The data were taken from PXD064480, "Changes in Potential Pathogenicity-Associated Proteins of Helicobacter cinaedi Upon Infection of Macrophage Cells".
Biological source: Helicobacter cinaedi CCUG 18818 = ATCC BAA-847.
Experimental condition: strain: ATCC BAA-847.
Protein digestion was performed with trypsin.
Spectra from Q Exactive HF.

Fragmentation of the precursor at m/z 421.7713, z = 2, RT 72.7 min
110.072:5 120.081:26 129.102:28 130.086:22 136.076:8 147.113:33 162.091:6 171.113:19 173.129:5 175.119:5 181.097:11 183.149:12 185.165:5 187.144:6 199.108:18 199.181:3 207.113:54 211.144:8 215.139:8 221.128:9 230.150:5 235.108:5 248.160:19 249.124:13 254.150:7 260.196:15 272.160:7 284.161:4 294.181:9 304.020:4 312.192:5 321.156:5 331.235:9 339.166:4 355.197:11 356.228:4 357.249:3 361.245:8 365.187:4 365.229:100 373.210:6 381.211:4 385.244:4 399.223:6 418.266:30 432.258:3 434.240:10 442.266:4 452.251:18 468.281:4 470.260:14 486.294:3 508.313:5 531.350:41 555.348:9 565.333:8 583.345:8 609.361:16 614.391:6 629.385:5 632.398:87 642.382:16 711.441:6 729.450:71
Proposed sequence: IPTLSALK (99%)
Precursor error: +0.9 ppm | Intensity explained: 68% | Order not fixed by the main ion series: none
Peak labels: y1-H2O = 129.102 | y1-NH3 = 130.086 | y1 = 147.113 | int PT-CO = 171.113 | int PT-H2O = 181.097 | a2 = 183.149 | int TL-CO = 187.144 | int PT = 199.108 | b2 = 211.144 | int TL = 215.139 | int LSA-H2O = 254.150 | y2 = 260.196 | int LSA = 272.160 | b3-H2O = 294.181 | b3 = 312.192 | y3 = 331.235 | y7-H2O^2 = 356.228 | y7^2 = 365.229 | int TLSA = 373.210 | int LSAL = 385.244 | int PTLS = 399.223 | y4 = 418.266 | int PTLSA = 470.260 | y5 = 531.350 | a6 = 555.348 | b6-H2O = 565.333 | b6 = 583.345 | y6-H2O = 614.391 | y6 = 632.398 | y7-H2O = 711.441 | y7 = 729.450